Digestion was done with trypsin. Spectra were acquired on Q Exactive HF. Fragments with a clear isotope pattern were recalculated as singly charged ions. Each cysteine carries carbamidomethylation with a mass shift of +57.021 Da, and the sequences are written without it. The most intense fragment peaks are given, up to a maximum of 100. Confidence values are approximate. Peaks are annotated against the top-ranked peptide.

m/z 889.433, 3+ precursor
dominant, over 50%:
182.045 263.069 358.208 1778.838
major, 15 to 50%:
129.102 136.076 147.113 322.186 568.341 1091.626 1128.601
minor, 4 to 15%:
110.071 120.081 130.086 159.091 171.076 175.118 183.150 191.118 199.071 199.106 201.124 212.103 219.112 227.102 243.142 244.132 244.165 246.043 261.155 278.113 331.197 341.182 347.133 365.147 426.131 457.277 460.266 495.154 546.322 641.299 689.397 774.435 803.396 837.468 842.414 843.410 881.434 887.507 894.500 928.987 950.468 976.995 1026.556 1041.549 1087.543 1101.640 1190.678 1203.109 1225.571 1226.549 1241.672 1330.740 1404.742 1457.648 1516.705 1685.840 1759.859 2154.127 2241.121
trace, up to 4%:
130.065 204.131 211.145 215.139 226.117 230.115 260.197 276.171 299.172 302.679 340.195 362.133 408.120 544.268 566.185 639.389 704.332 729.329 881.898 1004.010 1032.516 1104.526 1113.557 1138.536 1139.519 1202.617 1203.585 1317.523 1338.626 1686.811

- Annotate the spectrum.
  [(110.071, "H immonium"), (120.081, "F immonium"), (129.102, "y1-H2O"), (130.086, "y1-NH3"), (136.076, "Y immonium"), (147.113, "y1"), (199.071, "b2-CH4SO"), (243.142, "y2-H2O"), (244.132, "y2-NH3"), (261.155, "y2"), (263.069, "b2"), (299.172, "internal ALN"), (340.195, "y3-H2O"), (341.182, "y3-NH3"), (358.208, "y3"), (362.133, "b3-CH4SO"), (408.120, "b3-H2O"), (426.131, "b3"), (495.154, "b4-H2O"), (566.185, "b5-H2O"), (568.341, "y5"), (639.389, "y6"), (837.468, "y8"), (894.500, "y9"), (976.995, "y19-NH3²⁺"), (1128.601, "y11"), (1202.617, "y23²⁺"), (1203.109, "y23²⁺ M+1"), (1203.585, "b23²⁺"), (1241.672, "y12"), (1404.742, "y13"), (1685.840, "y16"), (2154.127, "y21")]

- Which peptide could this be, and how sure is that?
  DM[Oxidation]YSALNAVSGHYISFGPTAPIPNK
Probability: 0.99

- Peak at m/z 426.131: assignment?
  You are looking at b3 at m/z 426.131, which corresponds to the first 3 residues (DMY), charge 1+.